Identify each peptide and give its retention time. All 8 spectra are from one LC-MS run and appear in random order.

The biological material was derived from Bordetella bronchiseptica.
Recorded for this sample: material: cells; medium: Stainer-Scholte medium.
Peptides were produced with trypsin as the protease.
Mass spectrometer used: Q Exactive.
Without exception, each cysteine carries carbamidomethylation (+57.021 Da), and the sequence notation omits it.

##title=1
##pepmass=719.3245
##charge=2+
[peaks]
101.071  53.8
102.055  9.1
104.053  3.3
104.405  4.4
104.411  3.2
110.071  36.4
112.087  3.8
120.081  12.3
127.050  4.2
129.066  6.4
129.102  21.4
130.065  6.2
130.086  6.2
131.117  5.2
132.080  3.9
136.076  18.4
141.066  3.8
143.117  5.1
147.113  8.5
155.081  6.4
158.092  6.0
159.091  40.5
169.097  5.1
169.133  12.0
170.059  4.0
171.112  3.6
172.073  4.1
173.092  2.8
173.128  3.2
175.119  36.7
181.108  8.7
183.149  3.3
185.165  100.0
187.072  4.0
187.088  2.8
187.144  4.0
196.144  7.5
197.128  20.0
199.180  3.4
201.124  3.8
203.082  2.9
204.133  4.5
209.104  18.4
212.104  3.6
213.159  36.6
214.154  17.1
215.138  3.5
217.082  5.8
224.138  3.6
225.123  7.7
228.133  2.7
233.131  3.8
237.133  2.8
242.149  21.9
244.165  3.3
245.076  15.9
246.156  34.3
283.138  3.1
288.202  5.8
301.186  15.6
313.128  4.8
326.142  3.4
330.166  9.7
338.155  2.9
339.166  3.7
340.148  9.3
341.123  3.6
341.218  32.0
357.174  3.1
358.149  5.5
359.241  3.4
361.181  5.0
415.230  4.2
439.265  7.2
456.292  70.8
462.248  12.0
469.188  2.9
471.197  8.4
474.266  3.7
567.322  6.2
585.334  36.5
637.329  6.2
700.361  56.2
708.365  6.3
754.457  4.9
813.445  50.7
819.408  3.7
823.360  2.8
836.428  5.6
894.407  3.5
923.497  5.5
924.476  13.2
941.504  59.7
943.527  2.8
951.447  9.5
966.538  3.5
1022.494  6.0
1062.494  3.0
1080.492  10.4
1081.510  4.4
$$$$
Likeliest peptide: NGWEDQAYIDAR
Certainty: near certain
Fragment assignments: Imm-Q = 101.07, Imm-E = 102.06, Imm-R-NH3 = 112.09, Imm-Y = 136.08, y1-NH3 = 158.09, Imm-W = 159.09, b2 = 172.07, y1 = 175.12, y2 = 246.16, b3-NH3 = 341.12, b3 = 358.15, y3 = 361.18, y4 = 474.27, y5 = 637.33, y6 = 708.37, y7 = 836.43, y8 = 951.45, y9 = 1080.49
Retention time: 130.2 min

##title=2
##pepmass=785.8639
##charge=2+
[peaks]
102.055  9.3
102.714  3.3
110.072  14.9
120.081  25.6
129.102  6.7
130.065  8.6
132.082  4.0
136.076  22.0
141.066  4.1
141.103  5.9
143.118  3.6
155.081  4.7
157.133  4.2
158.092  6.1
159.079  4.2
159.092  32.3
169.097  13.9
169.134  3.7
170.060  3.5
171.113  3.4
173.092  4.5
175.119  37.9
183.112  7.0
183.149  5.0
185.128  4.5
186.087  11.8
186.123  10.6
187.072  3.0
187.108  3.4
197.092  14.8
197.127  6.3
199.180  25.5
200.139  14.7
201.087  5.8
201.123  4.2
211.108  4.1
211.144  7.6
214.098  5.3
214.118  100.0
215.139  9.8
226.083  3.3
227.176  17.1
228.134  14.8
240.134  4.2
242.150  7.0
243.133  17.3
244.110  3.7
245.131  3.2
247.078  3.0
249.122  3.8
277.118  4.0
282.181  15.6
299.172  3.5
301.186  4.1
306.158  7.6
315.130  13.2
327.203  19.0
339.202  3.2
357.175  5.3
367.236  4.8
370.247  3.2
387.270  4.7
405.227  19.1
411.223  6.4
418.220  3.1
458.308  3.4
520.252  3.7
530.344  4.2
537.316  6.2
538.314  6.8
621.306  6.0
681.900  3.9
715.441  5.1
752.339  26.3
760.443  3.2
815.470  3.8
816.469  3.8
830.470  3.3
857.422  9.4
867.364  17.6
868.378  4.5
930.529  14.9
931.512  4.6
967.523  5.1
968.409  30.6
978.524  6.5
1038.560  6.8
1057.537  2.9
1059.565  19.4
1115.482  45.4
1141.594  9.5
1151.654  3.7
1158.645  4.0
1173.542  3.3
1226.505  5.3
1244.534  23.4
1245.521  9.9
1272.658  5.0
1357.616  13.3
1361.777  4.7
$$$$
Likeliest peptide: VNLEFTDMTDVMR
Certainty: near certain
Fragment assignments: Imm-E = 102.06, Imm-F = 120.08, y1-NH3 = 158.09, y1 = 175.12, a2 = 186.12, b2-NH3 = 197.09, internal-NL-CO = 200.14, b2 = 214.12, internal-LE-CO = 215.14, internal-NL = 228.13, internal-LE = 243.13, internal-FT = 249.12, internal-EF = 277.12, y2 = 306.16, b3 = 327.20, internal-NLE = 357.18, y3 = 405.23, y4 = 520.25, y5 = 621.31, y6 = 752.34, y7 = 867.36, y8 = 968.41, y9 = 1115.48, y10-H2O = 1226.51, y10 = 1244.53, y11 = 1357.62
Retention time: 186.8 min

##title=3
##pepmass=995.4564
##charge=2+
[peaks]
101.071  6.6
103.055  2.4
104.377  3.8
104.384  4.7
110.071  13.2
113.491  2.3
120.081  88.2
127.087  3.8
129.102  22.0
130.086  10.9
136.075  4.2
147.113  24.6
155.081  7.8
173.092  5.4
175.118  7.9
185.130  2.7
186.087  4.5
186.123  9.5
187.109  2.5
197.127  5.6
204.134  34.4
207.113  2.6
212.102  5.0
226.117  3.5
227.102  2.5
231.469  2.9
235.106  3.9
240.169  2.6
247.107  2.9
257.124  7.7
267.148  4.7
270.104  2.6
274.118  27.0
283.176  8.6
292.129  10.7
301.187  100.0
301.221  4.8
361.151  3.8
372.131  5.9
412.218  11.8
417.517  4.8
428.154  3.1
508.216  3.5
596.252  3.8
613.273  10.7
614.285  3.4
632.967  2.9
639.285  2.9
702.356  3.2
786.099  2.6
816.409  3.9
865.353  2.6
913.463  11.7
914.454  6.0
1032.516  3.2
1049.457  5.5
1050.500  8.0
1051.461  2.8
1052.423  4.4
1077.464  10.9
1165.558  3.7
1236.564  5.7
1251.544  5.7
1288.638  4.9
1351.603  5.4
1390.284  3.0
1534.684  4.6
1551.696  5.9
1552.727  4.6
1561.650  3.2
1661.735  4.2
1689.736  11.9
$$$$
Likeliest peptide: GSFFSLDADHPNCLQPGK
Certainty: near certain
Fragment assignments: Imm-Q = 101.07, Imm-H = 110.07, Imm-F = 120.08, internal-PG-CO = 127.09, y1-H2O = 129.10, y1-NH3 = 130.09, y1 = 147.11, internal-PG = 155.08, y2-H2O = 186.12, y2-NH3 = 187.11, y2 = 204.13, internal-SF-CO = 207.11, internal-PN = 212.10, internal-QP = 226.12, internal-SF = 235.11, b3-H2O = 274.12, y3-H2O = 283.18, b3 = 292.13, y3 = 301.19, internal-PNC = 372.13, y4-NH3 = 412.22, b5-H2O = 508.22, internal-PNCLQ = 613.27, y6 = 702.36, y7 = 816.41, y8 = 913.46, y9 = 1050.50, b10 = 1077.46, y10 = 1165.56, y11 = 1236.56, y12 = 1351.60, y14-NH3 = 1534.68, y14 = 1551.70, b14 = 1561.65, a15 = 1661.74, b15 = 1689.74
Retention time: 158.1 min

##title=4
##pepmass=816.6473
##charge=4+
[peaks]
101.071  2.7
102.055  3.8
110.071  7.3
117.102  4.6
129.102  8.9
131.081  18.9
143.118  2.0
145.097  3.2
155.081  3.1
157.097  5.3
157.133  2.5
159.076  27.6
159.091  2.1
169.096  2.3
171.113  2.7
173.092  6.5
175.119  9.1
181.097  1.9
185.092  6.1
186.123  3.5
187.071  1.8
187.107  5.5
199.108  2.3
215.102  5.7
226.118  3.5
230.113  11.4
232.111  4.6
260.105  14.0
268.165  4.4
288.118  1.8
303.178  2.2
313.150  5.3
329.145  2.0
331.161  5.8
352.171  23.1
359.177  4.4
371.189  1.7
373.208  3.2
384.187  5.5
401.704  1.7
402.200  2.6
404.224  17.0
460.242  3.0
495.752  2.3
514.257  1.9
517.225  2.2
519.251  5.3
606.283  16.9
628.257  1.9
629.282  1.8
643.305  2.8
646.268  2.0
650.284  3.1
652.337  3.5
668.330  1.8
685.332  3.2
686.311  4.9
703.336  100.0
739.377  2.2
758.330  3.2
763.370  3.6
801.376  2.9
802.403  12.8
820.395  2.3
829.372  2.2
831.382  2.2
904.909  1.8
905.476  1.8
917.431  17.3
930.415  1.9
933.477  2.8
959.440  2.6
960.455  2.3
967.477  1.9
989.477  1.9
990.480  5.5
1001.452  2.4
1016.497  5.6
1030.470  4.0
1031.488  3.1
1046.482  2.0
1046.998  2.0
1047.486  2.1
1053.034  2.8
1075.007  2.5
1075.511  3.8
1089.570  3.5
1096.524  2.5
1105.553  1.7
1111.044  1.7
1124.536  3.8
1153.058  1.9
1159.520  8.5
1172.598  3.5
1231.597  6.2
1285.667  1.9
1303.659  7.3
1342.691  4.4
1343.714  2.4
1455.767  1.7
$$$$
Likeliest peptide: SAATADEGKQAEPTAENHLGLGVVDVPSDTQR
Certainty: near certain
Fragment assignments: Imm-Q = 101.07, Imm-E = 102.06, Imm-H = 110.07, internal-GV-CO = 129.10, a2 = 131.08, internal-LG-CO = 143.12, internal-AT-CO = 145.10, internal-AT-H2O = 155.08, internal-GV = 157.10, b2 = 159.08, internal-LG = 171.11, internal-AT = 173.09, y1 = 175.12, internal-PT-H2O = 181.10, internal-PS = 185.09, internal-GK = 186.12, internal-AD = 187.07, internal-VD-CO = 187.11, internal-PT = 199.11, internal-VD = 215.10, b3 = 230.11, internal-TAD = 288.12, y2 = 303.18, b4-H2O = 313.15, internal-QAE = 329.15, b4 = 331.16, y6++ = 352.17, internal-GVVD = 371.19, b5-H2O = 384.19, y7++ = 401.70, b5 = 402.20, y3 = 404.22, b6 = 517.23, y4 = 519.25, y5 = 606.28, b7-H2O = 628.26, b7 = 646.27, internal-PTAENH = 650.28, y6-H2O = 685.33, y6-NH3 = 686.31, y6 = 703.34, y7 = 802.40, b9 = 831.38, b18++ = 904.91, y8 = 917.43, b10 = 959.44, y9 = 1016.50, b11 = 1030.47, y20++ = 1053.03, b22++ = 1075.01, b22++ 13C = 1075.51, b23++ = 1124.54, b12 = 1159.52, y11 = 1172.60, b25++ = 1231.60, y12 = 1285.67, y13 = 1342.69, y14 = 1455.77
Further peaks fit a co-eluting peptide: VCVMASSEGGM[+15.9949]DIEEVAAHSPEK/3 at m/z 817.03, with b2 = 260.11, y3 = 373.21, y4 = 460.24, y6 = 668.33, y7 = 739.38, y9 = 967.48, y10 = 1096.52
Retention time: 138.3 min

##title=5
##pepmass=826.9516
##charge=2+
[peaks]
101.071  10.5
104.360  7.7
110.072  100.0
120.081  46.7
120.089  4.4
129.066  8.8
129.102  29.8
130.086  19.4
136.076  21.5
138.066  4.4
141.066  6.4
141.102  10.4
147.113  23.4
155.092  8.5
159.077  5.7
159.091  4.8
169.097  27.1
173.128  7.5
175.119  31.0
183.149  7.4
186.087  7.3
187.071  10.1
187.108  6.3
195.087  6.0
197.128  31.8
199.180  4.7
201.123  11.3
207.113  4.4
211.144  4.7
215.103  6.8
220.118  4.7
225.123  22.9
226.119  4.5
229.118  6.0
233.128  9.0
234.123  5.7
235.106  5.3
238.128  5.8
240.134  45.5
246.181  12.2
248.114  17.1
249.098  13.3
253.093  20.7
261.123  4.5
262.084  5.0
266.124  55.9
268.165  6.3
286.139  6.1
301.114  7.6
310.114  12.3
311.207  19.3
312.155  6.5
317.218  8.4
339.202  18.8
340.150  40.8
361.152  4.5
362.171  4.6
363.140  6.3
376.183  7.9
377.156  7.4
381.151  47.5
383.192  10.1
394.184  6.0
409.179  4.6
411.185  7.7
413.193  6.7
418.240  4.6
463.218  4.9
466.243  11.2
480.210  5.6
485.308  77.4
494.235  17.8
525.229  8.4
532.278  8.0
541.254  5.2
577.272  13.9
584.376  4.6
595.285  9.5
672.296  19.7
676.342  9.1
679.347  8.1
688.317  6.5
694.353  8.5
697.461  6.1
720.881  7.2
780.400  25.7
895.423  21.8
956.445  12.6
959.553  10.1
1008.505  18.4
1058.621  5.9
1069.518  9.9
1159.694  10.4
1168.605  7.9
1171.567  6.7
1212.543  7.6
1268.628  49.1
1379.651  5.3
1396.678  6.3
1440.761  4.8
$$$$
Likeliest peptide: AGHDLTVFDLVPAAVK
Certainty: near certain
Fragment assignments: a2 = 101.07, Imm-H = 110.07, Imm-F = 120.08, b2 = 129.07, y1-H2O = 129.10, y1-NH3 = 130.09, internal-PA-CO = 141.10, y1 = 147.11, internal-PA = 169.10, internal-TV-CO = 173.13, internal-GH = 195.09, internal-VP = 197.13, internal-TV = 201.12, internal-DL = 229.12, a3 = 238.13, internal-PAA = 240.13, y2 = 246.18, b3-H2O = 248.11, internal-HD = 253.09, b3 = 266.12, internal-VPA = 268.17, internal-GHD = 310.11, y3 = 317.22, internal-VPAA = 339.20, internal-VFD = 362.17, b4-H2O = 363.14, internal-FDL = 376.18, b4 = 381.15, internal-TVFD = 463.22, a5 = 466.24, y5 = 485.31, b5 = 494.24, b6-H2O = 577.27, y6 = 584.38, b6 = 595.29, b7-H2O = 676.34, b7 = 694.35, y7 = 697.46, b9 = 956.45, y9 = 959.55, y10 = 1058.62, b10 = 1069.52, b11 = 1168.61
Retention time: 186.8 min

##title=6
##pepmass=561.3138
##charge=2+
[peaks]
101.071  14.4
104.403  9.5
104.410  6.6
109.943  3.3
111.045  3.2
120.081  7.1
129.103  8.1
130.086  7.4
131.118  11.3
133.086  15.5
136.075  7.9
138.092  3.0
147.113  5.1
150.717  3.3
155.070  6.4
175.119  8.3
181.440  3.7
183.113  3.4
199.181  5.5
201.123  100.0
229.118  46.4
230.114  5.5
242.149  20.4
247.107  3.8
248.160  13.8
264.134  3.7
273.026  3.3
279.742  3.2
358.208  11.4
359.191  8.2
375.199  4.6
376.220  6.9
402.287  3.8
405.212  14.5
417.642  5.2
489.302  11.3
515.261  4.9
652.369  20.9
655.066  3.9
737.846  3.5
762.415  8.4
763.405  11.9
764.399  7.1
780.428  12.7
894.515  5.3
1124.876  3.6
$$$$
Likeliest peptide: DLIQYLQTK
Certainty: near certain
Fragment assignments: Imm-Q = 101.07, y1-H2O = 129.10, y1-NH3 = 130.09, Imm-Y = 136.08, y1 = 147.11, a2 = 201.12, b2 = 229.12, internal-QT = 230.11, internal-IQ = 242.15, y2 = 248.16, y3-H2O = 358.21, y3-NH3 = 359.19, y3 = 376.22, internal-IQY = 405.21, y4 = 489.30, y5 = 652.37, y6-H2O = 762.42, y6-NH3 = 763.41, y6 = 780.43
Retention time: 177.5 min

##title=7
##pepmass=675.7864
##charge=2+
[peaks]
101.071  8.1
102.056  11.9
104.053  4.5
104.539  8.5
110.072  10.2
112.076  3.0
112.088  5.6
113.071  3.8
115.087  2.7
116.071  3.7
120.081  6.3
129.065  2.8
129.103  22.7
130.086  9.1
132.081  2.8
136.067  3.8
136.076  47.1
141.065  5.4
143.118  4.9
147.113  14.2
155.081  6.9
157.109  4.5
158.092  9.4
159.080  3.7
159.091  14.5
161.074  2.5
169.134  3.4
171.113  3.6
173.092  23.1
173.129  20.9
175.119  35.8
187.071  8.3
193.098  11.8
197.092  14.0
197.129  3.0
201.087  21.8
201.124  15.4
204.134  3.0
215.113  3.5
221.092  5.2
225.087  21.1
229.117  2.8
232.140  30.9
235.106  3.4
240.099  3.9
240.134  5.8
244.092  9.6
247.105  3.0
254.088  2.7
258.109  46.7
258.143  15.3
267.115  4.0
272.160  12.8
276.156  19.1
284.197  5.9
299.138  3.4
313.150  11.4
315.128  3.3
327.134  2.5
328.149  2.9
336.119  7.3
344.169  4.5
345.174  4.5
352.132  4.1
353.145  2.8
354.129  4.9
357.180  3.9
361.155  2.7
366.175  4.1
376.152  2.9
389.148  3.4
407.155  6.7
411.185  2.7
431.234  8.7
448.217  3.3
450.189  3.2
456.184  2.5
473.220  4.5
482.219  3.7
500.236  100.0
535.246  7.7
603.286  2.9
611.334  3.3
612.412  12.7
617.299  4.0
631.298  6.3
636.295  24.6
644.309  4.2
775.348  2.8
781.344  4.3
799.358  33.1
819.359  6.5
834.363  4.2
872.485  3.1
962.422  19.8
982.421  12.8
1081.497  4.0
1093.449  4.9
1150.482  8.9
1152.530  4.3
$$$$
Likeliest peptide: AEGMYYTSTDGR
Certainty: near certain
Fragment assignments: Imm-E = 102.06, Imm-M = 104.05, Imm-R-NH3 = 112.09, Imm-Y = 136.08, y1-H2O = 157.11, y1-NH3 = 158.09, a2 = 173.09, y1 = 175.12, b2 = 201.09, y2-NH3 = 215.11, y2 = 232.14, b3-H2O = 240.10, b3 = 258.11, internal-GMY = 352.13, a4 = 361.16, b4 = 389.15, y4 = 448.22, y5 = 535.25, y6 = 636.30, y7-H2O = 781.34, y7 = 799.36, y8 = 962.42, y10 = 1150.48
Retention time: 75.6 min

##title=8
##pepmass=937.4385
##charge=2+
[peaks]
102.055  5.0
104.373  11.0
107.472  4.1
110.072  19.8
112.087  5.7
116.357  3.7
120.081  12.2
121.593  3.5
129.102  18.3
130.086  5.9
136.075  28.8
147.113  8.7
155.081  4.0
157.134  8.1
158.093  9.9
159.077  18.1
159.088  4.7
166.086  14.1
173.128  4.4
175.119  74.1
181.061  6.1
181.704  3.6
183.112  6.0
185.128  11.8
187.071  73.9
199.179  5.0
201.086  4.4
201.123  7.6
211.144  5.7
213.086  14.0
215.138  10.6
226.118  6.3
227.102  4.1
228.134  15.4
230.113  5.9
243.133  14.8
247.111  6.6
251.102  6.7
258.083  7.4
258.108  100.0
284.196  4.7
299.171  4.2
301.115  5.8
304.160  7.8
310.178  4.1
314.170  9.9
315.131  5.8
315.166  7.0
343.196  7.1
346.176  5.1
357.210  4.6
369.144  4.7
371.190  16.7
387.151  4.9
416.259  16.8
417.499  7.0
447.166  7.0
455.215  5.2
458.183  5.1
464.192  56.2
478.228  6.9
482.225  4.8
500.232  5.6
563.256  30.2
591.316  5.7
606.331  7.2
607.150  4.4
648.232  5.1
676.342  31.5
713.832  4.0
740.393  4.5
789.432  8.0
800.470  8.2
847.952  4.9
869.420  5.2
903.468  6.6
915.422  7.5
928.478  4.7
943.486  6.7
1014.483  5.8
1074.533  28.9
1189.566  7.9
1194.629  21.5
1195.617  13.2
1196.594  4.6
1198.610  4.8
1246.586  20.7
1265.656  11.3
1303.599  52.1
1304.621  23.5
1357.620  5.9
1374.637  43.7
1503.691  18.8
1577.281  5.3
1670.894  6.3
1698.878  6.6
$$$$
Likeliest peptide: DAALEAGGDGNNILVCER
Certainty: near certain
Fragment assignments: Imm-E = 102.06, Imm-R-NH3 = 112.09, internal-AL-CO = 157.13, y1-NH3 = 158.09, a2 = 159.08, y1 = 175.12, internal-AL = 185.13, b2 = 187.07, internal-EA = 201.09, internal-LE-CO = 215.14, internal-NI = 228.13, a3 = 230.11, internal-LE = 243.13, b3 = 258.11, internal-AGGD = 301.12, y2 = 304.16, internal-ALE = 314.17, internal-EAGG = 315.13, a4 = 343.20, b4 = 371.19, y3-NH3 = 447.17, y3 = 464.19, b5-H2O = 482.23, b5 = 500.23, y4 = 563.26, y5 = 676.34, y6 = 789.43, y7 = 903.47, y9 = 1074.53, y10 = 1189.57, y11 = 1246.59, y12 = 1303.60, y13-NH3 = 1357.62, y13 = 1374.64, y14 = 1503.69
Retention time: 153.2 min